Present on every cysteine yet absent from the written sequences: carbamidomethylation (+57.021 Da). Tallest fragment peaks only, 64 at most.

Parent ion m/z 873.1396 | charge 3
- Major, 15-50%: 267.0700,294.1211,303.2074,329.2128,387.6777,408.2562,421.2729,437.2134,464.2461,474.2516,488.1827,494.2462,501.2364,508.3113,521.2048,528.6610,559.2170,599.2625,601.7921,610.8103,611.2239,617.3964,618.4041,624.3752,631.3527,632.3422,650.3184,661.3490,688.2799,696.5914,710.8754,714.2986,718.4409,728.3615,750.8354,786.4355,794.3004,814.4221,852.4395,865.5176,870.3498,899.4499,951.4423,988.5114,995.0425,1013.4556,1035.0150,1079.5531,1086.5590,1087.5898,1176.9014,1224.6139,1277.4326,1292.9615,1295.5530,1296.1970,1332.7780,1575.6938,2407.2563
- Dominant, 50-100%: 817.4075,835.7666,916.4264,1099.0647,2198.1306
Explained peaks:
* 817.4075 = y8
* 1099.0647 = y23^2
* 718.4409 = b7
* 631.3527 = y6
* 2407.2563 = y25
* 421.2729 = b4
* 1086.5590 = y11
* 303.2074 = y2
* 899.4499 = y9-NH3
* 617.3964 = b6
Candidate: LPPLPVTPGM(+15.99)EGAGVVVAVGEGVGDRK (uncertain)

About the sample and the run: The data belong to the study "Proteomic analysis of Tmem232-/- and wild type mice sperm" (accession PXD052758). The sample was taken from Mus musculus. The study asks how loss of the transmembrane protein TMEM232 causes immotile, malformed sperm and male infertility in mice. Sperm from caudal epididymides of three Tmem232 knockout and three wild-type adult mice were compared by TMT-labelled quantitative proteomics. Sample conditions: material: sperm from caudal epididymis; time: 8 weeks old; multiplexed genotypes: Tmem232 knockout and wild type. Cleavage enzyme: trypsin. The instrument was timsTOF Pro. Fragment m/z values are singly charged equivalents where a charge could be assigned, and as recorded otherwise.